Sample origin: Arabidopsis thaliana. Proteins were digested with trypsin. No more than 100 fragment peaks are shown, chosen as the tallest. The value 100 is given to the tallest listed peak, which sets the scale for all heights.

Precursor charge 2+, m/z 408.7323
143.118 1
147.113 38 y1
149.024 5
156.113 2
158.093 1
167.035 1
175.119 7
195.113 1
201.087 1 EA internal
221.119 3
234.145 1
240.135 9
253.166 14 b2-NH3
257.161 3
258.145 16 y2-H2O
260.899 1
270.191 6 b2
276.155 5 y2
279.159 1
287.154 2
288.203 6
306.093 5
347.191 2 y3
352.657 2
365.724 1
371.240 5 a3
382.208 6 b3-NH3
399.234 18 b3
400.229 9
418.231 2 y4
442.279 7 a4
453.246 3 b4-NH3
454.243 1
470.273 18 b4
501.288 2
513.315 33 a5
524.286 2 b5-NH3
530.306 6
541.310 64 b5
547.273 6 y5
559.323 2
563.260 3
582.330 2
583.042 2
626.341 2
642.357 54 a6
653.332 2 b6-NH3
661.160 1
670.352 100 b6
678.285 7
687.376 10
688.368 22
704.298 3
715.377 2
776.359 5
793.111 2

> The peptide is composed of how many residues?
Peptide length = 7 residues.

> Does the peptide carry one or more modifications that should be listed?
No.

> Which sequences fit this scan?
LREAAEK
Probability correct: 0.99